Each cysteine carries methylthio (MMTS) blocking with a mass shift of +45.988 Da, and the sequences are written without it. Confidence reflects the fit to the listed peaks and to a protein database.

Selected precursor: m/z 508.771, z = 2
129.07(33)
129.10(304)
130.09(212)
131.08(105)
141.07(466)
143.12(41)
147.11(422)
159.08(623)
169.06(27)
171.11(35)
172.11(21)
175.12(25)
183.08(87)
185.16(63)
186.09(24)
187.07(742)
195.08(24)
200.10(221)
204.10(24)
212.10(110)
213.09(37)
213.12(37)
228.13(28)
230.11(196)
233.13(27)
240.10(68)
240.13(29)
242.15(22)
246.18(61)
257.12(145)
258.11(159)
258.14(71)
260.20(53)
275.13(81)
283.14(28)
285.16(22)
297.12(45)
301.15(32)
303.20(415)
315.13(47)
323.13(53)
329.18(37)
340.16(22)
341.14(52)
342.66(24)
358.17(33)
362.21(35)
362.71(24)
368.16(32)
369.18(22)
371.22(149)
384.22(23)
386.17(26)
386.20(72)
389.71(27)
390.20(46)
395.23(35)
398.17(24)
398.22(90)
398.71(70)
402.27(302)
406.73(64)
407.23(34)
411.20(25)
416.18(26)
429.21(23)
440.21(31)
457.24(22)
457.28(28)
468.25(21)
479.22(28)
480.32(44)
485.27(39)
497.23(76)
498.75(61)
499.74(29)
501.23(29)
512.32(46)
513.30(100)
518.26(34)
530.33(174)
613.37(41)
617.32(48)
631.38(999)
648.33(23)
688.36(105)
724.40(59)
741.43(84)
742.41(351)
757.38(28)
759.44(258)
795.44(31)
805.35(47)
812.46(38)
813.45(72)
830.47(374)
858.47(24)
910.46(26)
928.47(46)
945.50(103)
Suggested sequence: ADAQTQVGVK
Assignment confidence: 99%
Cleavages seen: 9 of 9 | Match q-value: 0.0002 | Protein: Uncharacterized protein (AXG93_1962s1700, A0A176WF98)
Ion assignments: 129.10 y1-H2O, 130.09 y1-NH3, 147.11 y1, 159.08 a2, 169.06 b2-H2O, 172.11 internal AQ-CO, 187.07 b2, 200.10 internal AQ, 228.13 internal QV, 230.11 a3, 240.10 b3-H2O, 246.18 y2, 258.11 b3, 283.14 internal AQT-H2O, 285.16 internal QVG, 301.15 internal AQT, 303.20 y3, 315.13 internal DAQ, 329.18 internal TQV, 358.17 a4, 368.16 b4-H2O, 371.22 y7-H2O(2+), 384.22 internal QVGV, 386.17 b4, 386.20 internal TQVG, 402.27 y4, 406.73 y8-H2O(2+), 407.23 y8-NH3(2+), 416.18 internal DAQT, 429.21 internal AQTQ, 457.24 internal QTQV, 513.30 y5-NH3, 530.33 y5, 631.38 y6, 741.43 y7-H2O, 742.41 y7-NH3, 759.44 y7, 812.46 y8-H2O, 813.45 y8-NH3, 830.47 y8, 928.47 y9-NH3, 945.50 y9

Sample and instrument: Source species: Marchantia polymorpha. Enzymatic digestion was performed using trypsin. Instrument: Orbitrap Exploris 480, HCD.